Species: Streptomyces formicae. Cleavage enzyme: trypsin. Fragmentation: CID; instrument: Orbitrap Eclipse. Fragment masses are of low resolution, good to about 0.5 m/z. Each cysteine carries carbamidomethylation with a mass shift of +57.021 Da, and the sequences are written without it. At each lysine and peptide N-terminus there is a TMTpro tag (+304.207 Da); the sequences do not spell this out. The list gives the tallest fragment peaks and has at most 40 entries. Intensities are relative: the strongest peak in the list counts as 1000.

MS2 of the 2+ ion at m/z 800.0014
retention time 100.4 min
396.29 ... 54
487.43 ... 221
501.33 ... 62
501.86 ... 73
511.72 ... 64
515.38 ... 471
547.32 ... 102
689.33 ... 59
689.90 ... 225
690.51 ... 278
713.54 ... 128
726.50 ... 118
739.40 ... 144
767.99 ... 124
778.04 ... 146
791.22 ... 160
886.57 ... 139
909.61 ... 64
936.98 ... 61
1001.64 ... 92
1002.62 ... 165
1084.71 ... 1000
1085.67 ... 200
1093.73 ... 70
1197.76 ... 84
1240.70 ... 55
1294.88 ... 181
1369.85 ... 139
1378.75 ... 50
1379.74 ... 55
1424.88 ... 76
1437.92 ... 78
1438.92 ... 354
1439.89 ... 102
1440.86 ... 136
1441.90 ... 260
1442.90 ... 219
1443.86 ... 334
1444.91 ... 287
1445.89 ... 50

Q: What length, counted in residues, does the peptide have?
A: 12 residues long.

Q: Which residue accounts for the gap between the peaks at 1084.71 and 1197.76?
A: Difference 113.05, in line with leucine or isoleucine (L/I) (residue mass 113.08).

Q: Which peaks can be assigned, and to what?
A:
m/z 690.51: y(6)
m/z 886.57: y(8) +PV
m/z 1084.71: y(10) +PT
m/z 1197.76: y(11) +L
m/z 515.38: b(2) +PL
m/z 713.54: b(4) +PT
m/z 909.61: b(6) +PV
m/z 1093.73: b(8) +LA
m/z 1240.70: b(9) +F
m/z 1424.88: b(11) +AI
m/z 487.43: a(2)
m/z 791.22: prec-H2O++
m/z 1085.67: y(10) M+1

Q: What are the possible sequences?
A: PLPTPVLAFAIR (99%)

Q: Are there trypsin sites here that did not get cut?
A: Zero missed sites.

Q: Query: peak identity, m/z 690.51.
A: What appears at m/z 690.51 is y(6), namely the last 6 residues (LAFAIR), charge 1+.

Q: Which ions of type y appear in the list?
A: y6, y8, y10 and y11.

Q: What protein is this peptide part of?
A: Phosphomannomutase (KY5_5049c, A0A291QEX6), residues 125 to 136.